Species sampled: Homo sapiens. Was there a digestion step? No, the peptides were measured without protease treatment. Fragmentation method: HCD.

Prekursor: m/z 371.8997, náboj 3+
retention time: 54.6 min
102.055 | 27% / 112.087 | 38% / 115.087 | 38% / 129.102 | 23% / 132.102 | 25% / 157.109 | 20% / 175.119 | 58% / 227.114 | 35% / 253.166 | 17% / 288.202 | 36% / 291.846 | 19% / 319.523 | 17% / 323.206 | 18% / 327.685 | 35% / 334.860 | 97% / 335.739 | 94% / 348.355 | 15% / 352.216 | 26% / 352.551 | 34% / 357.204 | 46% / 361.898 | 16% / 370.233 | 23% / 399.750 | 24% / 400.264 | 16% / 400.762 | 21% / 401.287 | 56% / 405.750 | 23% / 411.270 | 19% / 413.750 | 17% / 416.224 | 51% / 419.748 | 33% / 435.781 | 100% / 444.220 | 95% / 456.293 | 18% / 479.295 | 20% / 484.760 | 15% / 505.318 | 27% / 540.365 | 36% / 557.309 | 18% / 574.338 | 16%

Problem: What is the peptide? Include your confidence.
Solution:
* SRAELRLLR: very high

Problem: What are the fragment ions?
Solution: 435.781 is y7(2+), 444.220 is b4, 335.739 is y5(2+), 175.119 is y1, 401.287 is y3, 416.224 is a4, 357.204 is b6(2+), 112.087 is Imm-R-NH3, 288.202 is y2, 540.365 is y4-NH3, 227.114 is b2-NH3, 102.055 is Imm-E, 505.318 is y8-NH3(2+), 157.109 is y1-H2O, 557.309 is b5, 413.750 is b7(2+), 400.264 is y6(2+)